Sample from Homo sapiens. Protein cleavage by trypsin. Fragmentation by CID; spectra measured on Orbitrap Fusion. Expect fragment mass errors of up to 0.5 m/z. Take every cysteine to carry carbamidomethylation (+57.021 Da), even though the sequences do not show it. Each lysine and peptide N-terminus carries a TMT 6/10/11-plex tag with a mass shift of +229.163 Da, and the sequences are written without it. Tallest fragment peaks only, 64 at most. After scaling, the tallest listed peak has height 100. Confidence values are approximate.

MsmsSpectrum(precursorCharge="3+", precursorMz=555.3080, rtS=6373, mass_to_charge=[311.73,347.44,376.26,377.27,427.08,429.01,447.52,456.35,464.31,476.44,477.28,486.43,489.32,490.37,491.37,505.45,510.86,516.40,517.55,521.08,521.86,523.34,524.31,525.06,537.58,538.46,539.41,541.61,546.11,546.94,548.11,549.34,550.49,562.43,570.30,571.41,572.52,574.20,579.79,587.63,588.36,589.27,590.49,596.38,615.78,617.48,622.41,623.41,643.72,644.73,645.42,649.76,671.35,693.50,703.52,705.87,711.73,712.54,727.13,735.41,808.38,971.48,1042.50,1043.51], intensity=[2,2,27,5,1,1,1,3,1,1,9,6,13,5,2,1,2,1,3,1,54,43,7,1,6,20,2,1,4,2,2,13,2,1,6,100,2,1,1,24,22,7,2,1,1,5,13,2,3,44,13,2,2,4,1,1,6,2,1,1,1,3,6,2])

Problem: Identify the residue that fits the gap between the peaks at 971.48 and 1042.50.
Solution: The separation is 71.02, consistent with alanine (A) at residue mass 71.04.

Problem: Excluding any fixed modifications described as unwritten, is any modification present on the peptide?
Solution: No, there is none to report.

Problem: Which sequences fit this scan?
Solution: DTQFSYAVFK
Conf.: 0.99
Competing matches: none

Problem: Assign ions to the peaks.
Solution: 571.41: b8^2; 521.86: b7^2; 644.73: b9^2; 523.34: y2; 376.26: y1; 549.34: precursor-H2O^3; 622.41: y3; 477.28: b6-H2O^2; 524.31: y2 M+1; 1042.50: b7; 486.43: b6^2; 377.27: y1 M+1; 693.50: y4; 971.48: b6; 347.44: y4^2; 623.41: y3 M+1; 1043.51: b7 M+1

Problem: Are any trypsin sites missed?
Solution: No missed sites.